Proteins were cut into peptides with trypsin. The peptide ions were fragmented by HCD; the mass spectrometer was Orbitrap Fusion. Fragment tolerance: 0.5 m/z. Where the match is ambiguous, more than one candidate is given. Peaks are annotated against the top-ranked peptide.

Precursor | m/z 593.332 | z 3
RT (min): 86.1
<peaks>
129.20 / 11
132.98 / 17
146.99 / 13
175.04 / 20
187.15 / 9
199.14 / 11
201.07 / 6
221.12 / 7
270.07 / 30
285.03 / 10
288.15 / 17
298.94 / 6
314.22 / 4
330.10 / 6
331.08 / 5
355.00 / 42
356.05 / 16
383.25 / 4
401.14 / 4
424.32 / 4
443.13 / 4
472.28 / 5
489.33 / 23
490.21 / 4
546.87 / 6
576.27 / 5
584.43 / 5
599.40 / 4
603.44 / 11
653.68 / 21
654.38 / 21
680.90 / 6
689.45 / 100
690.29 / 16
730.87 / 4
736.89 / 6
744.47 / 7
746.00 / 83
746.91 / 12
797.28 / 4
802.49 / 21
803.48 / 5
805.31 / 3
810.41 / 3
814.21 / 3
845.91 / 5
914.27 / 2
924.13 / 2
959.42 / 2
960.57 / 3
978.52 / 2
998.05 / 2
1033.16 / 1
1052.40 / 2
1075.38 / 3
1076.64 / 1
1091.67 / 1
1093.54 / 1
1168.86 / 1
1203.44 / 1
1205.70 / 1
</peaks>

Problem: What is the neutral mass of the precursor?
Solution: (m/z − 1.00728) × 3 = 1776.974 Da.

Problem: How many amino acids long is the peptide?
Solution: Its length is 15 residues.

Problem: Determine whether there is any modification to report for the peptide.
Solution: No modifications to list.

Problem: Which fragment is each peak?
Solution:
146.99  a2
175.04  y1 or b2
270.07  b3-18
288.15  b3
314.22  y2-17
383.25  b4-18
472.28  b5
489.33  y7(2+)
546.87  y8(2+)
603.44  y9(2+)
653.68  y10(2+)
689.45  y11(2+)
736.89  y12-18(2+)
746.00  y12(2+)
802.49  y13(2+) or b14(2+)
845.91  y14(2+)
960.57  y7-17
1205.70  y9

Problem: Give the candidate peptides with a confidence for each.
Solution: SSLLATLDYLEQLRR - almost certain, 99%

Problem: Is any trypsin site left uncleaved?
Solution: The count is 1, after R14.